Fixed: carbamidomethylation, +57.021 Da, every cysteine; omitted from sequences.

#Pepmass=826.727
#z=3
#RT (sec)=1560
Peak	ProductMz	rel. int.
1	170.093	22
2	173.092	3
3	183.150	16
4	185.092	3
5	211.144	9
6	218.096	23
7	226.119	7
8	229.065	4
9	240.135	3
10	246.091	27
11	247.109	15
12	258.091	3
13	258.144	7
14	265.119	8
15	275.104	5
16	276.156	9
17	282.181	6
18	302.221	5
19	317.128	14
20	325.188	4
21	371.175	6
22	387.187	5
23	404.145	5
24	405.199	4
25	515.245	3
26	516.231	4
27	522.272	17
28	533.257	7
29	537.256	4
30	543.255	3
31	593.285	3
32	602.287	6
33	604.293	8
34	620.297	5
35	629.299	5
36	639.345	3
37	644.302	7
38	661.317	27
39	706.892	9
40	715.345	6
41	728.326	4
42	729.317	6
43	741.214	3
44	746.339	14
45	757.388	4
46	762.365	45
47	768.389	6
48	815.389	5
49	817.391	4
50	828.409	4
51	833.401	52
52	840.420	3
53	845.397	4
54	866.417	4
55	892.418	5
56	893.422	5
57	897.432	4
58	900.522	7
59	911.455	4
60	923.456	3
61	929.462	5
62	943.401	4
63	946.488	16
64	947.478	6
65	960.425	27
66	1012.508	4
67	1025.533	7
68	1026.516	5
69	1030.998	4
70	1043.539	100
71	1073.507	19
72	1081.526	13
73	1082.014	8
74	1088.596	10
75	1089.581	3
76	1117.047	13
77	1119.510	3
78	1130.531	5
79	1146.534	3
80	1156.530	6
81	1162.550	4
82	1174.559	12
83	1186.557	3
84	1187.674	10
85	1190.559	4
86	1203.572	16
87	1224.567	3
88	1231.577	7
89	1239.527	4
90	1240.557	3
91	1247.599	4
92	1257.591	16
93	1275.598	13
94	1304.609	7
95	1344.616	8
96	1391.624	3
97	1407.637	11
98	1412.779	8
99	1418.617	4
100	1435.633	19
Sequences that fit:
* NMATGDRVDITTCPLATGAQEEK	0.99
Modified residues: only the fixed ones
Intensity explained: 69%
Backbone bonds with an ion: 17 of 22
Residues the ladder does not order: N1-M2, G5-V8, E22-K23
Identified fragments:
y2	276.156
y3	405.199
y4	533.257
y5	604.293
y6	661.317
y7	762.365
y8	833.401
y9	946.488
y10	1043.539
y10²⁺	522.272
y11	1203.572
y11²⁺	602.287
y12	1304.609
y15²⁺	817.391
y19²⁺	1030.998
y20²⁺	1081.526
y21²⁺	1117.047
b2	246.091
b3	317.128
b8	845.397
b9	960.425
b10	1073.507
b10²⁺	537.256
b11	1174.559
b12	1275.598
b13	1435.633
y2-H2O	258.144
y3-H2O	387.187
y4-H2O	515.245
y4-NH3	516.231
y8-H2O	815.389
y9-NH3	929.462
y10-H2O	1025.533
y10-NH3	1026.516
y11-H2O²⁺	593.285
y12-NH3²⁺	644.302
b2-NH3	229.065
b9-NH3	943.401
b12-H2O	1257.591
b12-H2O²⁺	629.299
b13-NH3	1418.617
a2	218.096
a13	1407.637
internal AT	173.092
internal PL-CO	183.150
internal PL	211.144
internal CP	258.091
internal PLA	282.181
internal CPL	371.175

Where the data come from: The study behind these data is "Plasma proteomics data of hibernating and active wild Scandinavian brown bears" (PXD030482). organism=Ursus arctos arctos. Sample details: material: blood plasma (EDTA); extract: 50K MWCO filter permeate. Digest: trypsin. Fragmentation: HCD; instrument: Q Exactive HF.